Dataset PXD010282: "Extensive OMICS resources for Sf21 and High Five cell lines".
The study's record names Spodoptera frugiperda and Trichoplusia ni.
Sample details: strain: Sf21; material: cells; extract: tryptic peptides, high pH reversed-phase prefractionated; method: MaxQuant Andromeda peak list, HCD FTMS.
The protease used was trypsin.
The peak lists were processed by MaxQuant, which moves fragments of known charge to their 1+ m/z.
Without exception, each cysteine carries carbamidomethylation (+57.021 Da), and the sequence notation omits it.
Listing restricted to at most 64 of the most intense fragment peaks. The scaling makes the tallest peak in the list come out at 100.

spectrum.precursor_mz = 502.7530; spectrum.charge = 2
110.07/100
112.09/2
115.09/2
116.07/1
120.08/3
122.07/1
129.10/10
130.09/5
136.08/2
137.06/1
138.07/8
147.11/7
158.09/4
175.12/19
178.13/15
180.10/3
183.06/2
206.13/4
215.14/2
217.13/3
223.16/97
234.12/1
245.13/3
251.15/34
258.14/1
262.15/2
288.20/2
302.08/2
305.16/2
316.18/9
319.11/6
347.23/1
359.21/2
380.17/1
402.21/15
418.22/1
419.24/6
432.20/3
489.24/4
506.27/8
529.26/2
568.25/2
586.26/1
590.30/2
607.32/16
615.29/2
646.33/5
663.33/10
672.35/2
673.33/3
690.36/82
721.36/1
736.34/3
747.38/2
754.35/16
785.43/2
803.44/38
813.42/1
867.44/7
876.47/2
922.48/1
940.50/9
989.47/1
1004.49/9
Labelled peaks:
immonium H 110.07
immonium R-NH3 112.09
immonium F 120.08
y1-NH3 158.09
y1 175.12
a2 223.16
y4-NH3++ 245.13
b2 251.15
y2-NH3 305.16
b3-H2O 380.17
y3-NH3 402.21
y3 419.24
y4-NH3 489.24
y4 506.27
b5-H2O 568.25
b5 586.26
y5-NH3 590.30
y5 607.32
y6-CH4SO 690.36
y6-H2O 736.34
y6 754.35
y7-CH4SO 803.44
y7 867.44
prec 1004.49
Call: HIM(+15.99)TSPFR 0.99
Modified residues: oxidation on M3
Elemental formula: C44H69N13O12S
Calculated mass: 1003.4909 Da
Matched intensity: 77%
Bonds covered: 6 of 7
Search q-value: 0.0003
Neutral mass: 1003.491 Da